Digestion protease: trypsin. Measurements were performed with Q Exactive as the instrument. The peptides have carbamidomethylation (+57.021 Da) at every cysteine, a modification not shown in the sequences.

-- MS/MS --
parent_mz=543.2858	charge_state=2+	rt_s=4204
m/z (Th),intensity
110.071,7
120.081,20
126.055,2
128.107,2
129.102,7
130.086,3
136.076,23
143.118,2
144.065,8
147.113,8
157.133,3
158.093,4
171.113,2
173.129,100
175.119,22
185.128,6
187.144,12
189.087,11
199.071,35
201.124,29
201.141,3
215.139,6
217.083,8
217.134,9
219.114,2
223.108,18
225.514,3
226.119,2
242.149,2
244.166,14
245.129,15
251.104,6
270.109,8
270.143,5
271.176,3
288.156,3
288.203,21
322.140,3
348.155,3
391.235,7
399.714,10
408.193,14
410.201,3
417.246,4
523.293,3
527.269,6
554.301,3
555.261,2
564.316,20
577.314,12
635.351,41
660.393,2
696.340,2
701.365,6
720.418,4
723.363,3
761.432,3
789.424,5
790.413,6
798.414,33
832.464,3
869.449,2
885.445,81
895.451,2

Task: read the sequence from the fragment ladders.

The precursor ion (m/z 543.2858, charge 2+) has a neutral mass of 1084.557 Da.

The y ions, taken from the C-terminus, build up from water plus a proton (19.018):
y1 175.119: +156.101 = R
y2 288.203: +113.084 = L/I
y3 417.246: +129.043 = E
y4 564.316: +147.070 = F
y5 635.351: +71.035 = A
y6 798.414: +163.063 = Y
y7 885.445: +87.031 = S
Delta (MH+ - last y): 200.12 = possibly L/I + S, or T + V

From the N-terminus, the b series, with one proton (1.007) as its origin:
b2 201.124: +200.117 = possibly L/I + S, or T + V
b3 288.156: +87.032 = S

These steps get as far as [200.117]SYAFELR, leaving the gaps open. L stands for leucine or isoleucine, which have the same mass.

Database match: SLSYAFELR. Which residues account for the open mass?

The gap of 200.117 is SL, calculated 200.116.
Calculated mass 1084.555 Da; observed 1084.557 Da.

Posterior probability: 0.99
Annotated peaks: 120.081 is imm. F, 136.076 is imm. Y, 158.093 is y1-NH3, 173.129 is a2, 175.119 is y1, 201.124 is b2, 219.114 is int AF, 223.108 is int SY-CO, 251.104 is int SY, 270.143 is b3-H2O, 271.176 is y2-NH3, 288.156 is b3, 288.203 is y2, 322.140 is int SYA, 348.155 is int AFE, 399.714 is y6(2+), 417.246 is y3, 564.316 is y4, 635.351 is y5, 798.414 is y6, 885.445 is y7